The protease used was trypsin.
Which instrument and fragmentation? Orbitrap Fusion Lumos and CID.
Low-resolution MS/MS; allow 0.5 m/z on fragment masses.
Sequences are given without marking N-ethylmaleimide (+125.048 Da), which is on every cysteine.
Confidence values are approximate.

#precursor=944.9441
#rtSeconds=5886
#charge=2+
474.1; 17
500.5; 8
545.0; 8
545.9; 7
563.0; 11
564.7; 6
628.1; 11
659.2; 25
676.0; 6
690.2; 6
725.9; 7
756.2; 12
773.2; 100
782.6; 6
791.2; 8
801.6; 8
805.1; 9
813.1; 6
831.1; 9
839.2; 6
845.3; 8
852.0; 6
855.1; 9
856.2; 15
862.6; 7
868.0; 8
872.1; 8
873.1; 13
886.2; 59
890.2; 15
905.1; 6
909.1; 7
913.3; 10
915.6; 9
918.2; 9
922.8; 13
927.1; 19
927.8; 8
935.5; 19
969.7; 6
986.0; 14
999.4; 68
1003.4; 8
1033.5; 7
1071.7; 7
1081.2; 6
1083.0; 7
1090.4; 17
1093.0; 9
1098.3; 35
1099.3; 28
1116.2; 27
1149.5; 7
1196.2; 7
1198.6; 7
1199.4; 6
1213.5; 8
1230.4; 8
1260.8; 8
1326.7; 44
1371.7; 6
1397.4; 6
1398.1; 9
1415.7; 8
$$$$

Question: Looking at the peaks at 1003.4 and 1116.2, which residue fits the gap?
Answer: A gap of 112.8 fits leucine or isoleucine (L/I), residue mass 113.1.

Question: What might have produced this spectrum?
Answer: FDDNACVLLNNAGEIR
How sure: 0.99

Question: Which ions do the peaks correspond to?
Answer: 474.1 = y4 or b4-H2O, 545.0 = y5 or b5-H2O, 563.0 = b5, 659.2 = y6, 756.2 = y7-NH3 or y13(2+), 773.2 = y7, 791.2 = b6, 872.1 = b7-H2O, 873.1 = b7-NH3, 886.2 = y8, 890.2 = b7, 999.4 = y9, 1003.4 = b8, 1098.3 = y10, 1116.2 = b9, 1213.5 = b10-NH3, 1230.4 = b10, 1326.7 = y11, 1415.7 = b12